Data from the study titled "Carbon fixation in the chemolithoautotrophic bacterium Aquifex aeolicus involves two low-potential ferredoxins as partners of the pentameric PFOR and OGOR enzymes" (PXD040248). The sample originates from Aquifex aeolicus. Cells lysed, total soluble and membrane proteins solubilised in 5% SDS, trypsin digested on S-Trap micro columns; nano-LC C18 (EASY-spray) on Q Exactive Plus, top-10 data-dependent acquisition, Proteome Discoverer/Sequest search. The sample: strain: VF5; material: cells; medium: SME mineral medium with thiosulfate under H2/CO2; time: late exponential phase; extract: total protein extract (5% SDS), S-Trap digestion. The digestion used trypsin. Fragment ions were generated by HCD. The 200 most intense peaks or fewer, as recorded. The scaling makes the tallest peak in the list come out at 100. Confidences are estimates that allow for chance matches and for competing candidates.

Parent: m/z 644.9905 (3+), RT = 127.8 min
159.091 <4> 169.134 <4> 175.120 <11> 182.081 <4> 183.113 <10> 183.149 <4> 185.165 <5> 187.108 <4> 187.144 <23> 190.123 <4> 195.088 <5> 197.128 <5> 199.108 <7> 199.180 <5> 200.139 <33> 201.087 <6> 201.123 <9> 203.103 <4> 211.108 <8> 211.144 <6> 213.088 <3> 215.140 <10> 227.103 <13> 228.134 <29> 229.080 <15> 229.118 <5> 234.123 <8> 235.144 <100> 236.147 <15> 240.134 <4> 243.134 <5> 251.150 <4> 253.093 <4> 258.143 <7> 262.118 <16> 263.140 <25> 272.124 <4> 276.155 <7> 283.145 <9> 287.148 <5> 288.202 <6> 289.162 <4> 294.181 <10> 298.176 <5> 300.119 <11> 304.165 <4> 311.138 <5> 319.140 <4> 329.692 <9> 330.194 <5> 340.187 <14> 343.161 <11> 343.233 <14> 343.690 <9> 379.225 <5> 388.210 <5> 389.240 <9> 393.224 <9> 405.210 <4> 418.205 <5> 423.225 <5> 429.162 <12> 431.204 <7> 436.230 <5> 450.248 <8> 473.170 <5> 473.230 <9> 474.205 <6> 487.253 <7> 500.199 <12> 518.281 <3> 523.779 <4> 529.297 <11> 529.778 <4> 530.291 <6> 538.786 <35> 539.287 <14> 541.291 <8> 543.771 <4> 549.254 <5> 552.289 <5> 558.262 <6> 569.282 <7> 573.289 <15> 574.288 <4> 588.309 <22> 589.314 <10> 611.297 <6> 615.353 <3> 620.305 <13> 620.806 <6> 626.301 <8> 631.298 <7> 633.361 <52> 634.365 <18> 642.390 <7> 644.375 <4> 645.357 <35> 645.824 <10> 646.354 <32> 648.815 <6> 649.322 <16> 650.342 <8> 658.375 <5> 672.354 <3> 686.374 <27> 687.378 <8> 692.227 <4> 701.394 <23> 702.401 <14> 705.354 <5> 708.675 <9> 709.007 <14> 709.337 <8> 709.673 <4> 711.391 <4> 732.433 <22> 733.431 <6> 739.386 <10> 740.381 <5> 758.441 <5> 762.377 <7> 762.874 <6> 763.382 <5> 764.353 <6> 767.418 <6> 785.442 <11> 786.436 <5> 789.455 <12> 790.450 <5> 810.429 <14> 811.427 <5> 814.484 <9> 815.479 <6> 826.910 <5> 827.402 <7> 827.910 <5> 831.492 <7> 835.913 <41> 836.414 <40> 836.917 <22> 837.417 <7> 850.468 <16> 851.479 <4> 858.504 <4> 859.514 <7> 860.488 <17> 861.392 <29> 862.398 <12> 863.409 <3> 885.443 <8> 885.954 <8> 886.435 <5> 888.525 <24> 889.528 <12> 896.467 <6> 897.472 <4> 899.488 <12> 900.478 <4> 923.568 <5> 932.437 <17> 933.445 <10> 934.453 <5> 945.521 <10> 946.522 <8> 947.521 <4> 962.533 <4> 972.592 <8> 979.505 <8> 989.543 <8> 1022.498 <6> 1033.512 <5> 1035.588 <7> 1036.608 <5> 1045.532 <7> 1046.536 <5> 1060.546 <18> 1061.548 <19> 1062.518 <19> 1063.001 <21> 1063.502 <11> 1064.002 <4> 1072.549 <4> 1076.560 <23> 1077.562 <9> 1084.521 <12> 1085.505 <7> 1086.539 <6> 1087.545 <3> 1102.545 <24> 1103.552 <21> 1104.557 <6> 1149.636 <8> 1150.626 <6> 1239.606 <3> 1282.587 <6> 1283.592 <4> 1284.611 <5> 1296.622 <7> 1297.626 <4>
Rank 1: YVFNLGHGLAPDMELEK
Certainty: firm, 99%
Other candidates: n/a
Modified residues: none; Theoretical neutral mass: 1931.9451 Da; Matched intensity: 24%; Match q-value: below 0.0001; Protein's organism: Aquifex aeolicus; Precursor neutral mass: 1931.950 Da
Peaks accounted for: 235.144 a2 | 236.147 a2 isotope | 258.143 y2-H2O | 263.140 b2 | 276.155 y2 | 389.240 y3 | 431.204 y7++ | 473.170 int(PDME) | 518.281 y4 | 611.297 y11-H2O++ | 620.305 y11++ | 620.806 y11++ isotope | 648.815 y12++ | 649.322 y5 | 705.354 y13++ | 762.377 y14++ | 762.874 y14++ isotope | 763.382 y14++ 2nd isotope | 764.353 y6 | 826.910 y15-H2O++ | 827.402 y15-NH3++ | 827.910 y15-NH3++ isotope | 835.913 y15++ | 836.414 y15++ isotope | 836.917 y15++ 2nd isotope | 837.417 y15++ 3rd isotope | 885.443 y16++ | 932.437 y8 | 933.445 y8 isotope | 934.453 y8 2nd isotope | 1072.549 b10 | 1102.545 y10 | 1103.552 y10 isotope | 1104.557 y10 2nd isotope | 1239.606 y11 | 1296.622 y12 | 1297.626 y12 isotope
Probable co-eluting peptide: IHHANLVNFGVVPLEFK, 3+, precursor 645.36. Ions: 251.150 b2 | 294.181 y2 | 388.210 b3 | 423.225 y3 | 573.289 b5 | 633.361 y5 | 686.374 b6 | 732.433 y6 | 785.442 b7 | 831.492 y7 | 899.488 b8 | 1035.588 y9 | 1149.636 y10